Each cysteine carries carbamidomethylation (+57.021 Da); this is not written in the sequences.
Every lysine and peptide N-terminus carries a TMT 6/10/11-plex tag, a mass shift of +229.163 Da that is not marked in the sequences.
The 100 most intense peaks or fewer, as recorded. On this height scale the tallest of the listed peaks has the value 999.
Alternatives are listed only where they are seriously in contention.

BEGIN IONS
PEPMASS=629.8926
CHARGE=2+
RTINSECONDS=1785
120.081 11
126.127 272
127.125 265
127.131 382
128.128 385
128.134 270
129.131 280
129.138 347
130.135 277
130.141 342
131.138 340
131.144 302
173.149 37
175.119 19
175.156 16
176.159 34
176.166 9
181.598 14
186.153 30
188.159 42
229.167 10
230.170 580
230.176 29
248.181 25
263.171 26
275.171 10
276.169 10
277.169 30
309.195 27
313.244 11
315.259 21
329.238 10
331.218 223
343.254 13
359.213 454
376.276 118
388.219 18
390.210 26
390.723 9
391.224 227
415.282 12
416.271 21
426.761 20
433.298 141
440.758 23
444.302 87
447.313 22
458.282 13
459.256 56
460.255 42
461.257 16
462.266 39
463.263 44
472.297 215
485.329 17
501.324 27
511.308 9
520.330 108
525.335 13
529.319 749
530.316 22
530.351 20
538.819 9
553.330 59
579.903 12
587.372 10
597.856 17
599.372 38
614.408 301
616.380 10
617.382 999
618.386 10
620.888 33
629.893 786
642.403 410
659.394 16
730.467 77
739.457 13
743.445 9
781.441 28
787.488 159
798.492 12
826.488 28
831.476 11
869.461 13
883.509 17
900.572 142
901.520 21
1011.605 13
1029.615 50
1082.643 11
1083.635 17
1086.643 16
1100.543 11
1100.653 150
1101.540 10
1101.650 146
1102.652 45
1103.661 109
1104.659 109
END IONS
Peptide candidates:
1. ELGLPSGK [99%]
Chemical formula: C51[13C]8H101N11[15N]2O16
Precursor mass error: +0.6 ppm
Bond coverage: 7 of 7
Neutral mass: 1257.771 Da
Peak assignments:
reporter 126.127
reporter 127.125
reporter 127.131
reporter 128.128
reporter 128.134
reporter 129.131
reporter 129.138
reporter 130.135
reporter 130.141
reporter 131.138
reporter 131.144
cleaved tag 230.170
y4++ 309.195
a1 331.218
b1 359.213
y1 376.276
y2-NH3 416.271
y2 433.298
a2 444.302
b2 472.297
a3 501.324
b3-H2O 511.308
y3 520.330
b3 529.319
y4-H2O 599.372
a4 614.408
y4 617.382
y4 isotope 618.386
precursor-H2O++ 620.888
precursor++ 629.893
b4 642.403
y5 730.467
b5 739.457
y6 787.488
a6 798.492
b6 826.488
b7 883.509
y7 900.572

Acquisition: Sample origin: Rattus norvegicus. Recorded for this sample: material: whole brain. Proteins were proteolysed with trypsin. Fragmentation: HCD; instrument: Orbitrap Fusion.